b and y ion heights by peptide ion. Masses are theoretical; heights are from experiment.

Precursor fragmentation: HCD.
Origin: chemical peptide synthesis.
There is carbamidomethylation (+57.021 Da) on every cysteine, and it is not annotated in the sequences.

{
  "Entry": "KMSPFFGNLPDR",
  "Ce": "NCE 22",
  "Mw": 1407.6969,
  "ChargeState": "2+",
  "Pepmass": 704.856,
  "peaks": [[575.29, 500, "y10^2"], [1062.54, 1000, "y9"], [1149.57, 1000, "y10"]]
}

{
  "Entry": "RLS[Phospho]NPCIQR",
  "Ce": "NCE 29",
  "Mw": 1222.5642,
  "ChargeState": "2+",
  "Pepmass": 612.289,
  "peaks": [[175.12, 610, "y1"], [270.19, 570, "b2"], [303.18, 140, "y2"], [416.26, 60, "y3"], [437.19, 60, "b3"], [551.23, 250, "b4"], [673.35, 1000, "y5"], [787.39, 940, "y6"], [808.32, 110, "b6"], [921.40, 130, "b7"], [954.39, 170, "y7"], [1049.46, 190, "b8"]]
}

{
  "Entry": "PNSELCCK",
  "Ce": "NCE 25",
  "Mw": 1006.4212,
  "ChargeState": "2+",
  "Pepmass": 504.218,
  "peaks": [[147.11, 80, "y1"], [212.10, 590, "b2"], [299.14, 120, "b3"], [307.14, 140, "y2"], [428.18, 100, "b4"], [455.69, 30, "y7^2"], [467.17, 280, "y3"], [541.26, 60, "b5"], [580.26, 300, "y4"], [701.29, 40, "b6"], [709.30, 190, "y5"], [796.33, 1000, "y6"], [861.32, 30, "b7"], [910.38, 760, "y7"]]
}

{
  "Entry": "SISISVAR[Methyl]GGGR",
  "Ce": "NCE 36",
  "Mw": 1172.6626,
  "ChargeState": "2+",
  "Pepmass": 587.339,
  "peaks": [[175.12, 20, "y1"], [201.12, 70, "b2"], [288.16, 50, "b3"], [346.18, 30, "y4"], [487.28, 20, "y10^2"], [587.34, 1000, "y6"], [999.56, 10, "b11"]]
}